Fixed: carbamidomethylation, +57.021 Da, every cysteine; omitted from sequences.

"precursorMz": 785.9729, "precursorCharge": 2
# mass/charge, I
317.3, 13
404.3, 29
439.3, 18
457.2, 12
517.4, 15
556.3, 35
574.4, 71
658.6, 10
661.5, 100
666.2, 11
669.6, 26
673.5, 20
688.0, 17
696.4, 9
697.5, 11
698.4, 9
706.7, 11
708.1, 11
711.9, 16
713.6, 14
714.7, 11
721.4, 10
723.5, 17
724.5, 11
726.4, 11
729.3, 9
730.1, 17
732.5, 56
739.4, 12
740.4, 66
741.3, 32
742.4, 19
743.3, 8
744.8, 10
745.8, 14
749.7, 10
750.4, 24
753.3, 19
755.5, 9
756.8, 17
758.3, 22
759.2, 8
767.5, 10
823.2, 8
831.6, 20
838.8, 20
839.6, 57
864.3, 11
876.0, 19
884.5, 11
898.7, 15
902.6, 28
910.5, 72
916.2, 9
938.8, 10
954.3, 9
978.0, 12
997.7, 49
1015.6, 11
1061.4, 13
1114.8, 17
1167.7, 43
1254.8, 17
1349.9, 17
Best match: (+27.99)-TITLVLAVASGLSLGK (prob. 0.90)
Modified residues: formylation on the N-terminus
Molecular formula: C71H127N17O22
Share of listed intensity explained: 60%
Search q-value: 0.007
Species: Mus musculus
Assigned peaks: y3 +LGK at 317.3, y4 +S at 404.3, y5 +L at 517.4, y6 +G at 574.4, y7 +S at 661.5, y8 +A at 732.5, y9 +V at 831.6, y10 +A at 902.6, y11 +L at 1015.6, y12 +V at 1114.8, b4 at 457.2, b5 +V at 556.3, b6 +L at 669.6, b7 +A at 740.4, b8 +V at 839.6, b9 +A at 910.5, b10 +S at 997.7, b12 +GL at 1167.7, b13 +S at 1254.8, b4-H2O at 439.3, b14-H2O at 1349.9, b7 M+1 at 741.3

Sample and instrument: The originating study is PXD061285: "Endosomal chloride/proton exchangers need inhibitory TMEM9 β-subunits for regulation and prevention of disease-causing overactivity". Material from Mus musculus was analysed. Brain membranes solubilized in ComplexioLyte 47, antibody affinity purification on magnetic beads, short SDS-PAGE, gel cut into >50 and <50 kDa sections, in-gel trypsin digestion; nano-C18 LC, Orbitrap Elite positive mode, CID top-10 DDA. Protease for the digest: trypsin. Recorded with CID fragmentation (instrument: LTQ Orbitrap Elite). The fragment scans are low resolution (about ±0.5 m/z).